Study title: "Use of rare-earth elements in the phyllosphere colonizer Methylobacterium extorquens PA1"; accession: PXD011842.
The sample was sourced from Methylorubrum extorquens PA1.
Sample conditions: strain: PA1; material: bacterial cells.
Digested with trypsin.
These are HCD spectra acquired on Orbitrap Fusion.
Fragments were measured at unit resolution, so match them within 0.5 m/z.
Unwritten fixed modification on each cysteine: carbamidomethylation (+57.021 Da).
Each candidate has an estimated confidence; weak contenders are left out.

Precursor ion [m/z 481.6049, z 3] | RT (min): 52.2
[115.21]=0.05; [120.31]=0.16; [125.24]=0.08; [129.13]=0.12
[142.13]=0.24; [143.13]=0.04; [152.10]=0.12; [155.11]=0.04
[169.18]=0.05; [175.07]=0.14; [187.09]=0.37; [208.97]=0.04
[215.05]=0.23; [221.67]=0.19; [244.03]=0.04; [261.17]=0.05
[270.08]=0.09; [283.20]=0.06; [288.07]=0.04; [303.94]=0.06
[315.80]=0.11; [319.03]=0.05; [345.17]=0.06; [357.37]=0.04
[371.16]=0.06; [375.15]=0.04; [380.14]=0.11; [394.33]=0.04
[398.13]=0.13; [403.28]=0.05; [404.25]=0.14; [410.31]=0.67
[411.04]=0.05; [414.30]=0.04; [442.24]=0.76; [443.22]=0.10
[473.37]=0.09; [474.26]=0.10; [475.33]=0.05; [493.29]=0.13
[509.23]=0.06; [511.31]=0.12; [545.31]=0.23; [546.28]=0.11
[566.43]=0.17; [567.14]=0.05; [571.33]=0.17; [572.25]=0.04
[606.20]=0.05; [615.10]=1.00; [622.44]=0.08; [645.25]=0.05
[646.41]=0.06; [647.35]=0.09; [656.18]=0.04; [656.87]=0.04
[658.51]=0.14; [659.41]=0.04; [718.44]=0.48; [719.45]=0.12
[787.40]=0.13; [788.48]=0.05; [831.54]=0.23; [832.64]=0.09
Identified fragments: y1 = 175.07, y3 = 345.17, y4 = 442.24, y4(2+) = 221.67, y5 = 571.33, y6 = 718.44, y7 = 831.54, y10(2+) = 566.43, y11(2+) = 615.10, y11(3+) = 410.31, b2 = 215.05, a2 = 187.09, y4+i = 443.22, y5+i = 572.25, y6+i = 719.45, y7+i = 832.64
Candidate: LTPGDKLFEPGIR
ID confidence: near certain
Modifications: none; Calculated mass: 1441.7929 Da; Share of listed intensity explained: 56%; Backbone bonds with an ion: 8 of 12; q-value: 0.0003; From protein: Helicase (KEC54_25305, A0AAX3WGI2); Residues: 578-590; Organism: Methylorubrum extorquens; Neutral mass: 1441.793 Da